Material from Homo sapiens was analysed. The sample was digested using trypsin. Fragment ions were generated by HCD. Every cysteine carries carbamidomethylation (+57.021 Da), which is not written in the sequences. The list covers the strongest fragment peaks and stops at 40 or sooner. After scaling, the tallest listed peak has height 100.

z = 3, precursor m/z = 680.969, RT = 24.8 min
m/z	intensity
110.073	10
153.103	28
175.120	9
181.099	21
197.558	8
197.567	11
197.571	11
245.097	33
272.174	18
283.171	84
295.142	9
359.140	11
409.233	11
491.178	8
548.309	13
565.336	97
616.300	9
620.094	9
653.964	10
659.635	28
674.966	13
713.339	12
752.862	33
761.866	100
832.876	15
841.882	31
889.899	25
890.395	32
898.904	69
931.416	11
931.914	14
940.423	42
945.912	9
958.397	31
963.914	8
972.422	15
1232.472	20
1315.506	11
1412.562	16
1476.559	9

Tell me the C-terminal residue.
It is arginine (R).

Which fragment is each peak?
761.866 y_12++ | 565.336 y_4+ | 283.171 y_4++ | 898.904 y_14++ | 940.423 y_15-CH4SO++ | 245.097 b_2+ | 752.862 y_12-H2O++ | 890.395 y_14-NH3++ | 841.882 y_13++ | 659.635 precursor-CH4SO+++ | 889.899 y_14-H2O++ | 181.099 b_2-CH4SO+ | 272.174 y_2+ | 1412.562 b_12-CH4SO+ | 832.876 y_13-H2O++ | 972.422 y_15++ | 548.309 y_4-NH3+ | 674.966 precursor-H2O+++ | 713.339 y_11++ | 359.140 b_3+ | 110.073 imm. H | 175.120 y_1+ | 616.300 y_9++ | 295.142 b_3-CH4SO+ | 1476.559 b_12+ | 963.914 y_15-NH3++

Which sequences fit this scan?
PM[Oxidation]NCPGHCLMFDHRPR, probability 99%